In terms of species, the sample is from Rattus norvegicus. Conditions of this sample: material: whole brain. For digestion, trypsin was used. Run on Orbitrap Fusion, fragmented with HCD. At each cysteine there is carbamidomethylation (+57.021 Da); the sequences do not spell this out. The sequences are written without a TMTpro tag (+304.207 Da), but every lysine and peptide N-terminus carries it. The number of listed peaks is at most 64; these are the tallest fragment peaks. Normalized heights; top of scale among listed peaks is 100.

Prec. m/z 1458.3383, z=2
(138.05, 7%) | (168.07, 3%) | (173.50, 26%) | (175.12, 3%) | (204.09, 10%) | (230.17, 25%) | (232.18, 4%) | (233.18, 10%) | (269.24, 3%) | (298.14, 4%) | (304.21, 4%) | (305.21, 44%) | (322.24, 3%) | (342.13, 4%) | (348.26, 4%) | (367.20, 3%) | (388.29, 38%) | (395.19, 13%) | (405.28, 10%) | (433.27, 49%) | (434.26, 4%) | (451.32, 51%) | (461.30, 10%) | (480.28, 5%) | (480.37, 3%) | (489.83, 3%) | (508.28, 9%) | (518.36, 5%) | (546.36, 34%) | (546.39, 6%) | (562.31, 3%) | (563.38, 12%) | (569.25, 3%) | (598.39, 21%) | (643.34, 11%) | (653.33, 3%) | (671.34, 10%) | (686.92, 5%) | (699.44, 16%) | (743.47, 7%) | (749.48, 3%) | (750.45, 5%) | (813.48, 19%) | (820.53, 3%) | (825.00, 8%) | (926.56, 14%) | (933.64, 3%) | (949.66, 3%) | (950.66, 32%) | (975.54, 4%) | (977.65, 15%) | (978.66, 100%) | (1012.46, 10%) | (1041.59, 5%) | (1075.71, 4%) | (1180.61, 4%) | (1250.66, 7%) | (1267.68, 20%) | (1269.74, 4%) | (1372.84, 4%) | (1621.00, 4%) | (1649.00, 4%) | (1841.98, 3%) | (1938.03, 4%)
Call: QLKPPAELYPEDINTFK
Confidence: 0.99
Could also be: none found
Elemental formula: C117[13C]21H218N24[15N]6O37
Error: -0.2 ppm
Matched intensity: 66%
Bonds covered: 13 of 16
Protein match: MICOS complex subunit MIC60 (Immt, A0A8I6A9C1)
Taxon: Rattus norvegicus
Precursor neutral mass: 2914.662 Da
Fragment annotation: 451.32 (y1 +K), 598.39 (y2 +F), 699.44 (y3 +T), 813.48 (y4 +N), 926.56 (y5 +I), 1041.59 (y6 +D), 1267.68 (y8 +PE), 1938.03 (y14), 433.27 (b1 +Q), 546.36 (b2 +L), 978.66 (b3 +K), 1075.71 (b4 +P), 1372.84 (b7 +PAE), 743.47 (b8^2+ +L), 1649.00 (b9 +Y), 825.00 (b9^2+), 1250.66 (y8-17), 405.28 (a1), 518.36 (a2), 950.66 (a3), 1621.00 (a9), 298.14 (internal-PAE), 342.13 (internal-PED), 395.19 (internal-PPAE), 508.28 (internal-PPAEL), 546.39 (internal-LK), 569.25 (internal-PEDIN), 671.34 (internal-PPAELY), 305.21 (cleaved tag)